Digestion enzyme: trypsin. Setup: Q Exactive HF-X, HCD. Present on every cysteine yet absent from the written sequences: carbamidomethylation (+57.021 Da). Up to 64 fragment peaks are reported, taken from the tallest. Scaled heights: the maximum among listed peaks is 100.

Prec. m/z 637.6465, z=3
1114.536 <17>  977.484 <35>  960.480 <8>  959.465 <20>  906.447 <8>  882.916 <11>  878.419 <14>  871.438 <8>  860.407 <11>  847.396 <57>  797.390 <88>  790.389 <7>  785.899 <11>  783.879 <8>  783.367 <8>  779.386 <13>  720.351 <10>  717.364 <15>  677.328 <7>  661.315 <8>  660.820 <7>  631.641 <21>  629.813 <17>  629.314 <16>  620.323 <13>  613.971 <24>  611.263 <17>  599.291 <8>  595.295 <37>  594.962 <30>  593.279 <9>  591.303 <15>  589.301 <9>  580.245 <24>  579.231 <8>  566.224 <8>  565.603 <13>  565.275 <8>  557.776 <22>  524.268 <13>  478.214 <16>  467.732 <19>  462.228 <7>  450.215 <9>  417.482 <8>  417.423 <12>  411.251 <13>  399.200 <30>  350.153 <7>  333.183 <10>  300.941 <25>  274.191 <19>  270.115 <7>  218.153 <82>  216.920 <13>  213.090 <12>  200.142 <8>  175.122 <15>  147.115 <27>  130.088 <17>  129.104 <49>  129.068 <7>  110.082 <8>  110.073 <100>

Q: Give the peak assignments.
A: Imm-H 110.073 | b2+ 129.068 | y1-H2O+ 129.104 | y1-NH3+ 130.088 | y1+ 147.115 | y2-H2O+ 200.142 | int PD 213.090 | y2+ 218.153 | int GPD 270.115 | y3+ 333.183 | int PDH 350.153 | y7++ 399.200 | a5+ 450.215 | y4+ 462.228 | y8++ 467.732 | b5+ 478.214 | b11++ 557.776 | int PTHED 580.245 | b6+ 591.303 | y16+++ 594.962 | y16+++ M+1 595.295 | y5+ 599.291 | y17+++ 613.971 | prec-H2O+++ 631.641 | y12++ 660.820 | y13++ 717.364 | y7-H2O+ 779.386 | y14++ 785.899 | y7+ 797.390 | b16++ 847.396 | b9-H2O+ 860.407 | b9+ 878.419 | b17++ 882.916 | b10-H2O+ 959.465 | b10+ 977.484 | b11+ 1114.536

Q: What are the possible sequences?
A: AGPDHIEGTVHPTHEDAK
Estimated probability: 99%